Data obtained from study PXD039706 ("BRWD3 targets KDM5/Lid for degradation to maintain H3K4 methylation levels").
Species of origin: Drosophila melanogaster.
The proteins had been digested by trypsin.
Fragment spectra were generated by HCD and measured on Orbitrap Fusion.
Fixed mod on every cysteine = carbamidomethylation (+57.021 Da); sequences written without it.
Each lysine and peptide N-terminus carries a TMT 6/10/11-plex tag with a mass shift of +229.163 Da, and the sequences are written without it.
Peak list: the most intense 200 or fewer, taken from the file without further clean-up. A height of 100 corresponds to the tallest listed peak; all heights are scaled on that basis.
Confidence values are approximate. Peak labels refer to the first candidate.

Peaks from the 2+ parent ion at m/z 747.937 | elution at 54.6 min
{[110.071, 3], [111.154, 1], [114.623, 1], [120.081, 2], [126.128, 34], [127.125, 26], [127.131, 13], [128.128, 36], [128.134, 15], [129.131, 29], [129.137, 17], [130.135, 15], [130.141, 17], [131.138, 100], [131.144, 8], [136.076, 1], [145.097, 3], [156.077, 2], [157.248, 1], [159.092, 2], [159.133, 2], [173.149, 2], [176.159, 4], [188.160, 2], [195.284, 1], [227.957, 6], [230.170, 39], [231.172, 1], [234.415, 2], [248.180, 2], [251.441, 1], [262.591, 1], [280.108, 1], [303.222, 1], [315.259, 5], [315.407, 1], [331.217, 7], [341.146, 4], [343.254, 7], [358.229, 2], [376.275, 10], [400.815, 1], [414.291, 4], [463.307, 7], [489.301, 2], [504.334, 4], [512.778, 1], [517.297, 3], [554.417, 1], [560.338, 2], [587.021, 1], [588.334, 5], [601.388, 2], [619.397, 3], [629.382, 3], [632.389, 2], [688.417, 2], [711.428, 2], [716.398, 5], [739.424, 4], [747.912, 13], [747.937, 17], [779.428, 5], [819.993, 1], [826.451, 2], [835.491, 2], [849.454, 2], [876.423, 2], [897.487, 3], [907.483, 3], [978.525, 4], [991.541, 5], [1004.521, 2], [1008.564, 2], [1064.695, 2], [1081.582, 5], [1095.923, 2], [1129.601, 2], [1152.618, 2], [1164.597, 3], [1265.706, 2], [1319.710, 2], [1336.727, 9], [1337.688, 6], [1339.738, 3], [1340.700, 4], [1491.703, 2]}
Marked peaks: 376.275 y1, 504.334 y2, 632.389 y3, 1081.582 y7, 1152.618 y8, 343.254 b1, 414.291 b2, 629.382 b4, 991.541 b7, 315.259 a1, 601.388 a4, 739.424 parent-17^2+, 747.937 parent^2+, 120.081 imm F, 230.170 tag ion, 126.128 reporter, 127.125 reporter, 127.131 reporter, 128.128 reporter, 128.134 reporter, 129.131 reporter, 129.137 reporter, 130.135 reporter, 130.141 reporter, 131.138 reporter, 131.144 reporter, 231.172 tag ion M+1
ID: LATNSFQQK, probability 0.99
Share of listed intensity explained: 71%
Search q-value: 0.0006
Observed mass: 1493.859 Da